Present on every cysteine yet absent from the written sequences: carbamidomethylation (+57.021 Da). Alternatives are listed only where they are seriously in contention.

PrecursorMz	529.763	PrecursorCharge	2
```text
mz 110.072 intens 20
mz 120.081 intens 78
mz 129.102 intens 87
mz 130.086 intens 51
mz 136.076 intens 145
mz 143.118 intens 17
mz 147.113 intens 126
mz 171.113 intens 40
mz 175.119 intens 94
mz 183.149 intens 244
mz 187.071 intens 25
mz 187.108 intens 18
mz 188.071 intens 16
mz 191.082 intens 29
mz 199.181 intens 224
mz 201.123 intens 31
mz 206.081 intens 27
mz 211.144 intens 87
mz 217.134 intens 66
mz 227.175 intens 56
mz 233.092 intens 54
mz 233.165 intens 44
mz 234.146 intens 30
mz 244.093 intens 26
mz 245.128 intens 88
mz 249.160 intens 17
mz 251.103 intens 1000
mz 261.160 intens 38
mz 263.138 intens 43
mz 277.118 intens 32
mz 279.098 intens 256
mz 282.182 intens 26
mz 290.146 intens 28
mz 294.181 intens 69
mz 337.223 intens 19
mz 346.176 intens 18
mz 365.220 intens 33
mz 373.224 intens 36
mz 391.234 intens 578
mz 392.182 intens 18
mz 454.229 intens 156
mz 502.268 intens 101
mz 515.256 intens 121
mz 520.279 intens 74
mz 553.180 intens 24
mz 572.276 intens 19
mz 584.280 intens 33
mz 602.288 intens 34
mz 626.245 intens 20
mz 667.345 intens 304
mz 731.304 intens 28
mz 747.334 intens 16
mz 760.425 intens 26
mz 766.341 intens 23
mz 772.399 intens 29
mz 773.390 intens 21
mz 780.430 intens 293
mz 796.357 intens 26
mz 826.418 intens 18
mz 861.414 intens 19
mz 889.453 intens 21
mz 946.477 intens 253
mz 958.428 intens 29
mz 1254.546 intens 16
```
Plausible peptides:
* DYIFEPFK (confidence 99%)
Formula: C53H71N9O14; Calculated monoisotopic mass: 1057.5120 Da; Cleavages seen: 6 of 7; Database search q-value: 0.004; Neutral mass: 1057.511 Da; Stretches of unproven order: D1-Y2
Labelled peaks: 251.103: a2, 391.234: y3, 667.345: y5, 780.430: y6, 279.098: b2, 136.076: immonium Y, 147.113: y1, 502.268: y4-H2O, 245.128: internal-PF, 129.102: y1-H2O, 120.081: immonium F, 520.279: y4, 294.181: y2, 217.134: internal-PF-CO, 130.086: y1-NH3, 233.165: internal-IF-CO, 261.160: internal-IF, 373.224: y3-H2O, 277.118: internal-FE, 392.182: b3, 747.334: b6-H2O

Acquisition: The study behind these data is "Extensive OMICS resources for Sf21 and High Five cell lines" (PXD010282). Species in the dataset: Spodoptera frugiperda and Trichoplusia ni. The proteins had been digested by trypsin. Where isotope peaks gave a fragment's charge, it was converted to its singly charged m/z.